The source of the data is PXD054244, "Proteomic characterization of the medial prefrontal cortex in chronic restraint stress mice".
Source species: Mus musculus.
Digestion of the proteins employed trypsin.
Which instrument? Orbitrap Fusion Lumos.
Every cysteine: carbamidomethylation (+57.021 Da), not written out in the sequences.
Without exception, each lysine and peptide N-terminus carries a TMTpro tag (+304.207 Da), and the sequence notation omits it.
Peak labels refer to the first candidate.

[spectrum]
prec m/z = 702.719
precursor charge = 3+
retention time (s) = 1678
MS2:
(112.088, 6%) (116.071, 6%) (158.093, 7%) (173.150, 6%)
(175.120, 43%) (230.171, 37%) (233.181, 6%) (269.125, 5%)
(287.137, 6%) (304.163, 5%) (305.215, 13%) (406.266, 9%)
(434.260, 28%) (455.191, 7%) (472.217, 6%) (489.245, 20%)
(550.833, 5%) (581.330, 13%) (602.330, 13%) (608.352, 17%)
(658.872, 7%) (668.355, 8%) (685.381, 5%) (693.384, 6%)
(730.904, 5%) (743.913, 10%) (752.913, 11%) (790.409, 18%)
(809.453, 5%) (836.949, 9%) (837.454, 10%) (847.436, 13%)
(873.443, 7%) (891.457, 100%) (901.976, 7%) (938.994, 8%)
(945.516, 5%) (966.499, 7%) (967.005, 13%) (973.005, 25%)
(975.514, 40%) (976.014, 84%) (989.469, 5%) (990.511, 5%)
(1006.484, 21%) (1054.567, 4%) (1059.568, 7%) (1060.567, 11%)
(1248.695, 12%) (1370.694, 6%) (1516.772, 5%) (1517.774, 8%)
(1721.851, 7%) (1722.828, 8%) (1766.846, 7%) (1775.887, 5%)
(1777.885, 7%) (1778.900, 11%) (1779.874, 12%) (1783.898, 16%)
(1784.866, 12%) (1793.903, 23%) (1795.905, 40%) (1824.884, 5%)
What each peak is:
mz,ion
891.457,y8
175.120,y1
434.260,b1
1006.484,y9
489.245,y4
790.409,y7
608.352,b5²⁺
581.330,b2
305.215,cleaved tag
602.330,y5
752.913,b8²⁺
837.454,y12²⁺ isotope
743.913,b8-H2O²⁺
406.266,a1
836.949,y12²⁺
668.355,b3
158.093,y1-NH3
873.443,y8-H2O
658.872,b6²⁺
287.137,y2-NH3
472.217,y4-NH3
693.384,b7-H2O²⁺
112.088,imm R-NH3
304.163,y2
989.469,y9-NH3
809.453,b9²⁺
550.833,b4²⁺
Sequence: EFSKDTSTIGQER - confident, 99%
Mods: only the fixed ones | Monoisotopic mass: 2105.1250 Da | Intensity explained: 46% | Cleavages seen: 10 of 12 | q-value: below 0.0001 | Neutral mass: 2105.135 Da | Residues the ladder does not order: S7-T8, G10-Q11